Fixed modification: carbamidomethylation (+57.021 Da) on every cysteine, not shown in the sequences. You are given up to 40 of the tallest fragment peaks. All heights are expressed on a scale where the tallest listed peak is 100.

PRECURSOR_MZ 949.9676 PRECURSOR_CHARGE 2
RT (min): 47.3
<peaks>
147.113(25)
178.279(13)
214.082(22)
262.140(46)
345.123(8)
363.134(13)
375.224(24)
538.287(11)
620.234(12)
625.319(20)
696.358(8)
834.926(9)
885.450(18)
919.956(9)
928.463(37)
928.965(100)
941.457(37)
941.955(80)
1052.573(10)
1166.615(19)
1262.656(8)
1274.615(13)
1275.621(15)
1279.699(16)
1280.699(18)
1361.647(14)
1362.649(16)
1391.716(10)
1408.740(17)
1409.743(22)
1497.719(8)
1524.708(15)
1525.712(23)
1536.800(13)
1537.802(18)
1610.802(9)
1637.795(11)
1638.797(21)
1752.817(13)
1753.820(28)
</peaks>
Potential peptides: {"(carb)-STMQELNSRLASYLDK": "85%"}
Matched intensity: 71% | Bond coverage: 11 of 15 | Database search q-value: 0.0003 | Protein: Keratin, type I cytoskeletal 9 (KRT9, P35527) | Location: 155-170 | Organism: Homo sapiens | Neutral mass: 1897.921 Da | Order not shown by the fragments: S1-M3, S8-L10
Ion assignments:
<peaks>
147.113(25) [y1]
178.279(13) [n/a]
214.082(22) [b2-H2O]
262.140(46) [y2]
345.123(8) [b3-H2O]
363.134(13) [b3]
375.224(24) [y3]
538.287(11) [y4]
620.234(12) [b5]
625.319(20) [y5]
696.358(8) [y6]
834.926(9) [n/a]
885.450(18) [n/a]
919.956(9) [n/a]
928.463(37) [n/a]
928.965(100) [n/a]
941.457(37) [p-NH3 2+]
941.955(80) [p-NH3 2+ 13C]
1052.573(10) [y9]
1166.615(19) [y10]
1262.656(8) [n/a]
1274.615(13) [b11]
1275.621(15) [b11 13C]
1279.699(16) [y11]
1280.699(18) [y11 13C]
1361.647(14) [b12]
1362.649(16) [b12 13C]
1391.716(10) [y12-NH3]
1408.740(17) [y12]
1409.743(22) [y12 13C]
1497.719(8) [n/a]
1524.708(15) [b13]
1525.712(23) [b13 13C]
1536.800(13) [y13]
1537.802(18) [y13 13C]
1610.802(9) [n/a]
1637.795(11) [b14]
1638.797(21) [b14 13C]
1752.817(13) [b15]
1753.820(28) [n/a]
</peaks>

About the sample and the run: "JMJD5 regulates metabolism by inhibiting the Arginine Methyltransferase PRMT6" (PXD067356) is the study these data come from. Species listed for the study: Homo sapiens and Mus musculus. Recorded for this sample: genotype: JMJD5 catalytically dead mutant. The digest was prepared with trypsin. The mass spectrometer used was Orbitrap Fusion Lumos, with HCD as the fragmentation method.